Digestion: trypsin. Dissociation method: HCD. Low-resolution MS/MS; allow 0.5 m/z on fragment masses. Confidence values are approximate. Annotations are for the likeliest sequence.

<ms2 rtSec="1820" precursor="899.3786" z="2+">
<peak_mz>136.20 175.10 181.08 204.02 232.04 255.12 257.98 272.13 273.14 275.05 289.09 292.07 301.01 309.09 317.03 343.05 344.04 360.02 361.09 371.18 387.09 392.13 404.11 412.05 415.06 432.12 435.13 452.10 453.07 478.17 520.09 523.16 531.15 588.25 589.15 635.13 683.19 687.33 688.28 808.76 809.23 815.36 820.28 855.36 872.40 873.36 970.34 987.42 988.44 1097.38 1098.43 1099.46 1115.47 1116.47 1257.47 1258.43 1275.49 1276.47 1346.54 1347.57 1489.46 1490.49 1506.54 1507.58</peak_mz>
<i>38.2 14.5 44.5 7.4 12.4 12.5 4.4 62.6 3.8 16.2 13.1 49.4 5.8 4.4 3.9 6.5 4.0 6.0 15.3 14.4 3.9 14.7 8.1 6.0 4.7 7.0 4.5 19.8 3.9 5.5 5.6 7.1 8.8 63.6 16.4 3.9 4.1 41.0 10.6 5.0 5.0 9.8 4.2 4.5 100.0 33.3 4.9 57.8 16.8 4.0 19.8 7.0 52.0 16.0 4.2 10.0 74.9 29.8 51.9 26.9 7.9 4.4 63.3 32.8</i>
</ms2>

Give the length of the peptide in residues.
15 residues long.

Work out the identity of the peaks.
175.10 [y1 +R], 272.13 [y2 +P], 371.18 [y3 +V], 531.15 [y4 +C(cam)], 588.25 [y5 +G], 687.33 [y6 +V], 815.36 [y7 +Q], 872.40 [y8 +G], 987.42 [y9 +D], 1115.47 [y10 +Q], 1275.49 [y11 +C(cam)], 1346.54 [y12 +A], 1506.54 [y13 +C(cam)], 292.07 [b2 +YQ], 452.10 [b3 +C(cam)], 523.16 [b4 +A], 683.19 [b5 +C(cam)], 255.12 [y2-NH3], 855.36 [y8-NH3], 970.34 [y9-NH3], 1097.38 [y10-H2O], 1098.43 [y10-NH3], 1257.47 [y11-H2O], 1258.43 [y11-NH3], 1489.46 [y13-NH3], 808.76 [y14-H2O++], 275.05 [b2-NH3], 435.13 [b3-NH3], 453.07 [b3 isotope], 589.15 [y5 isotope], 688.28 [y6 isotope], 873.36 [y8 isotope], 988.44 [y9 isotope], 1099.46 [y10-NH3 isotope], 1116.47 [y10 isotope], 1276.47 [y11 isotope], 1347.57 [y12 isotope], 1490.49 [y13-NH3 isotope], 1507.58 [y13 isotope]

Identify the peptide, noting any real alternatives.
{"YQC(cam)AC(cam)QDGQVGC(cam)VPR": 0.99}

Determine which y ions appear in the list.
y1, y2, y3, y4, y5, y6, y7, y8, y9, y10, y11, y12 and y13.